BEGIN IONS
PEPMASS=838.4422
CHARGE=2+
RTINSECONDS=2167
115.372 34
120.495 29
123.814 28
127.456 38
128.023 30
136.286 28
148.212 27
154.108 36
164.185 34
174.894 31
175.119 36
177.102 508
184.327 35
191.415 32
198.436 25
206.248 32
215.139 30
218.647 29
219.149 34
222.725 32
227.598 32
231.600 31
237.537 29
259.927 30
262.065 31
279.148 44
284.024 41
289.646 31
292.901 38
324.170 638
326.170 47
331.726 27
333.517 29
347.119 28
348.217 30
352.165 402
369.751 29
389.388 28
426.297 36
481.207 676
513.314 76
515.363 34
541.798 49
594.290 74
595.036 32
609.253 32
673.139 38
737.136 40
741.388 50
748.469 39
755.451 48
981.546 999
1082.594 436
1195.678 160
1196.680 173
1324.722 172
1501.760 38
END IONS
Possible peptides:
1. [Carbamidomethyl]-FFEITPEKNPQLR [55%]
2. something unlisted [45%]
Matched peaks: 175.119: y1, 177.102: a1, 215.139: int. IT, 324.170: a2, 352.165: b2, 481.207: b3, 513.314: y4, 541.798: y9^2, 594.290: b4, 755.451: y6, 981.546: y8, 1082.594: y9, 1195.678: y10, 1196.680: y10 isotope, 1324.722: y11, 1501.760: b12

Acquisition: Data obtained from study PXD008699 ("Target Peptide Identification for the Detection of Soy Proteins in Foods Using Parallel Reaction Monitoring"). The sample derives from Glycine max. Proteolysis: trypsin. Fragmentation: HCD; instrument: Q Exactive.